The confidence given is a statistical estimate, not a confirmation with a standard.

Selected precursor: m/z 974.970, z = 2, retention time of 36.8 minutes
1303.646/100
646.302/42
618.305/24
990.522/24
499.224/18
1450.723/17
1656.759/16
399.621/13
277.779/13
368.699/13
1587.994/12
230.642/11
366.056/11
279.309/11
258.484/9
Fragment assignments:
990.522: y8
1303.646: y11 +PSE
1450.723: y12 +F
499.224: b4
646.302: b5 +F
618.305: a5
Best hit: FVDHFPSEPELVEEFK (60%)

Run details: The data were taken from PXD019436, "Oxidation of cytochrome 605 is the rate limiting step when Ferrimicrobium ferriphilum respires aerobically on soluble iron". Source species: Ferrimicrobium acidiphilum DSM 19497. Experimental condition: strain: DSM 19497; material: cells. Protein cleavage by trypsin. MS instrument: Orbitrap Fusion | fragmentation: HCD.